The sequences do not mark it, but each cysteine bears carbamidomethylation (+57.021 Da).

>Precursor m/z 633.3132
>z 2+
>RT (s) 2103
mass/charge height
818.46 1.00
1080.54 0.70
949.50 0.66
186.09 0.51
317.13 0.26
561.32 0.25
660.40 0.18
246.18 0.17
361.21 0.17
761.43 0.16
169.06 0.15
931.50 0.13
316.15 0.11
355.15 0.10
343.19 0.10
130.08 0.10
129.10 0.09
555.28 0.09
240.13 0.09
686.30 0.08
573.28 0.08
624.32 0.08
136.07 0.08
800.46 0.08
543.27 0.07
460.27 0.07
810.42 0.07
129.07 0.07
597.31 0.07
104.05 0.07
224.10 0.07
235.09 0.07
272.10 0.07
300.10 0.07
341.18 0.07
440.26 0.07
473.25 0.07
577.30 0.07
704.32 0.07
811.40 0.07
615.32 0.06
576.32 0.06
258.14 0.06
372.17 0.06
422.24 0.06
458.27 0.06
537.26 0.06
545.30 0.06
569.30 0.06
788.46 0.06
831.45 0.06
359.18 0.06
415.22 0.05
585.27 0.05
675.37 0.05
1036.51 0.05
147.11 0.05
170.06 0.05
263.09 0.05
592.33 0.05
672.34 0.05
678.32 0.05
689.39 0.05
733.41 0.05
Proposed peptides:
  GQMMGTVTVDVK, probability 0.99
Theoretical neutral mass: 1264.6155 Da; Mass error: -2.9 ppm; Explained intensity: 69%; Cleavages seen: 10 of 11; Measured neutral mass: 1264.612 Da; Residues the ladder does not order: G1-Q2
Ion assignments: 147.11 y(1), 246.18 y(2), 361.21 y(3), 460.27 y(4), 561.32 y(5), 660.40 y(6), 761.43 y(7), 818.46 y(8), 949.50 y(9), 1080.54 y(10), 186.09 b(2), 317.13 b(3), 129.10 y(1)-H2O, 130.08 y(1)-NH3, 343.19 y(3)-H2O, 800.46 y(8)-H2O, 931.50 y(9)-H2O, 169.06 b(2)-NH3, 300.10 b(3)-NH3, 624.32 parent-H2O++, 240.13 int GTV-H2O, 258.14 int GTV, 263.09 int MM, 316.15 int TVD, 415.22 int VTVD, 104.05 immonium M

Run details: Sample species: Cyprinus carpio. Conditions of this sample: material: skin mucus; treatment: non-exposed control; group: non-exposed control. Proteins were subjected to digestion with trypsin. The data come from TripleTOF 5600.